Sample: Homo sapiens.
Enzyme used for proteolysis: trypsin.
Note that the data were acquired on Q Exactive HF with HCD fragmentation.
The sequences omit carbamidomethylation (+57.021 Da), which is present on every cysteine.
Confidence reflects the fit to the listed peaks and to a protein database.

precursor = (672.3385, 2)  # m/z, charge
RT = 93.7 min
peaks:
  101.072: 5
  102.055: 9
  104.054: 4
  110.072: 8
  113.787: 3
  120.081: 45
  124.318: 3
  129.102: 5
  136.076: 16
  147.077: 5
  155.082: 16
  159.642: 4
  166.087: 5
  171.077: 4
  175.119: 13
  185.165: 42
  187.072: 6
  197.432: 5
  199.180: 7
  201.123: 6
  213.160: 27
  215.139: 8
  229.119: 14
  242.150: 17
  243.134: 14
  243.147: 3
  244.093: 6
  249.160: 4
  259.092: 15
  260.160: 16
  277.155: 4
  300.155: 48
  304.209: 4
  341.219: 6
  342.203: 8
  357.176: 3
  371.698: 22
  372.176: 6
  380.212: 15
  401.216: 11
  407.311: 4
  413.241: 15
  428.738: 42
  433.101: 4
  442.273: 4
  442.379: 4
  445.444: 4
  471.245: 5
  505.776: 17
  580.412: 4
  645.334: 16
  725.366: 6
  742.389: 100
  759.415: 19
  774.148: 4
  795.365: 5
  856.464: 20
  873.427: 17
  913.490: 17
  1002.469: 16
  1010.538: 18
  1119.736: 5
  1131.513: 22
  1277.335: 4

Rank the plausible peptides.
1. VLEEMPPFPER: 0.99

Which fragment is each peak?
102.06 (imm(E)) | 104.05 (imm(M)) | 120.08 (imm(F)) | 175.12 (y1) | 185.17 (a2) | 213.16 (b2) | 215.14 (int(LE-CO)) | 243.13 (int(LE)) | 259.09 (int(EE)) | 342.20 (b3) | 371.70 (y6^2) | 372.18 (int(LEE)) | 401.22 (y3) | 471.25 (b4) | 645.33 (y5) | 725.37 (y6-NH3) | 742.39 (y6) | 873.43 (y7) | 1002.47 (y8) | 1131.51 (y9)